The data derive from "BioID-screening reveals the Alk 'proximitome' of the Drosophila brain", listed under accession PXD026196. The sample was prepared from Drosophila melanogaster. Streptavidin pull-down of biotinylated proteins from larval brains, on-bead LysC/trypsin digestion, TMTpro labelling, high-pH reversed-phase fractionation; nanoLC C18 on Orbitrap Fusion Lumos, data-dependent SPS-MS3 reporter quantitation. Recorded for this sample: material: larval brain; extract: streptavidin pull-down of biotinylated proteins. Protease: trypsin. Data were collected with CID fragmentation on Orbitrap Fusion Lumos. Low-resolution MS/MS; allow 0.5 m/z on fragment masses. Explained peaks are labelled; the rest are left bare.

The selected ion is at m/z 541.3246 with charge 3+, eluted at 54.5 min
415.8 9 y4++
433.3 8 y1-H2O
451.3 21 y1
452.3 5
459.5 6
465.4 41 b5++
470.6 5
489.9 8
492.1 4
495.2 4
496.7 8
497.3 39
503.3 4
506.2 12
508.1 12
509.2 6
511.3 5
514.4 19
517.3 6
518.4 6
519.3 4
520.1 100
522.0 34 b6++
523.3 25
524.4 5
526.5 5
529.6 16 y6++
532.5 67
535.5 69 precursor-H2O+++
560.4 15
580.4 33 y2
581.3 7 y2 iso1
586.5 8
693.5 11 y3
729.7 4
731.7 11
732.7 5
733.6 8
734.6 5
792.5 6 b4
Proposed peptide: [TMTpro]-M[Oxidation]IINHIEK[TMTpro]
Certainty: 98%
Could also be: none in contention
Modified residues: a TMTpro tag on the N-terminus, oxidation on M1 and a TMTpro tag on K8; Chemical formula: C60[13C]14H126N14[15N]4O19S; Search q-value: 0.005; Protein: T-complex protein 1 subunit theta (CCT8, Q7K3J0); Organism: Drosophila melanogaster; Order taken from the database: M1-I2, I3-N4